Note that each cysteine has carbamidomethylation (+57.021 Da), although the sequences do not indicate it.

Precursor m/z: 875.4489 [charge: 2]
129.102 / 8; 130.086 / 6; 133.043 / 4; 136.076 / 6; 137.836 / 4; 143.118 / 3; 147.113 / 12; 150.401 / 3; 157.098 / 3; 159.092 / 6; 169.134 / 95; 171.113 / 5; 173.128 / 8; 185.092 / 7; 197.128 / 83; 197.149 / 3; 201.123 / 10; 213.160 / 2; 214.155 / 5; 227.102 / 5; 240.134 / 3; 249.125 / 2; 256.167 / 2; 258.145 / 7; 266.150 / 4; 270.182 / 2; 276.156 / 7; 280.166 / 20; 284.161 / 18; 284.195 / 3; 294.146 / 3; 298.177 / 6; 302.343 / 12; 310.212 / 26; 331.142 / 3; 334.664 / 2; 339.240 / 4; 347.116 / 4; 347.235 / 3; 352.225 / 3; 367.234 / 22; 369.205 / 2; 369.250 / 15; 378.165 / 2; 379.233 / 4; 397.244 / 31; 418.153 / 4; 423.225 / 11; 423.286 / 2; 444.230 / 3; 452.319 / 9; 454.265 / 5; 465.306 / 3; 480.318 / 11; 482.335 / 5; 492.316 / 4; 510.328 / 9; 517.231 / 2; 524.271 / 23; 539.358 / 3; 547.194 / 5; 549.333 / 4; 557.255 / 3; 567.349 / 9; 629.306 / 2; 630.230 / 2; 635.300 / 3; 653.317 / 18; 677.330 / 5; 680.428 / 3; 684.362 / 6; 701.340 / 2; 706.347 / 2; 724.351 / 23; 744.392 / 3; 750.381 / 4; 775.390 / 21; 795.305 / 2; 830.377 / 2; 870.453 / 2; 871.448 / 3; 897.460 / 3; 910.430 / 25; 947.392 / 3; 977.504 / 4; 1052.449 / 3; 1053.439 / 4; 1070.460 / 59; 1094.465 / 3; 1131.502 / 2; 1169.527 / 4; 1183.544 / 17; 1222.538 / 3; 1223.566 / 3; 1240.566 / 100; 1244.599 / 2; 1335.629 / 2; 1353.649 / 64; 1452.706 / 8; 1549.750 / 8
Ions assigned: y1-H2O at 129.102; y1-NH3 at 130.086; C(cam) immonium at 133.043; internal LG-CO at 143.118; y1 at 147.113; internal SP-CO at 157.098; W immonium at 159.092; internal PV-CO at 169.134; internal LG at 171.113; a2 at 173.128; internal SP at 185.092; internal PV at 197.128; b2 at 201.123; internal VL at 213.160; internal TF at 249.125; y2-H2O at 258.145; internal SPV-H2O at 266.150; a3 at 270.182; y2 at 276.156; b3-H2O at 280.166; internal SPV at 284.161; internal LGI at 284.195; b3 at 298.177; internal PVL at 310.212; internal GIC at 331.142; internal CW at 347.116; internal PVLG at 367.234; a4 at 369.250; internal ETF at 378.165; b4-H2O at 379.233; b4 at 397.244; internal CWA at 418.153; y3 at 423.225; internal LGIC at 444.230; internal PVLGI at 480.318; a5 at 482.335; b5-H2O at 492.316; b5 at 510.328; y4 at 524.271; a6 at 539.358; internal CWAE at 547.194; b6-H2O at 549.333; b6 at 567.349; y5-H2O at 635.300; y5 at 653.317; y11++ at 677.330; b7 at 680.428; y6-H2O at 706.347; y6 at 724.351; y13++ at 775.390; y7 at 910.430; y8-H2O at 1052.449; y8-NH3 at 1053.439; y8 at 1070.460; y9 at 1183.544; y10 at 1240.566; y11-H2O at 1335.629; y11 at 1353.649; y12 at 1452.706
What it could be:
1) LSPVLGICWAETFEK	firm, 99%
Chemical formula: C81H124N18O23S
Precursor mass error: +1.4 ppm
Matched intensity: 86%
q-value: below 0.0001
Residues the ladder does not order: L1-S2

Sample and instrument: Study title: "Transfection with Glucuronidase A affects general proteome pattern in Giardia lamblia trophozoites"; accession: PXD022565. Sample from Giardia duodenalis assemblage B. Sample conditions: strain: WBC6; material: trophozoites; genotype: wild type (untransfected); medium: modified TYI-S-33. Protease used: trypsin. For these measurements the instrument was Q Exactive HF and fragmentation was done by HCD.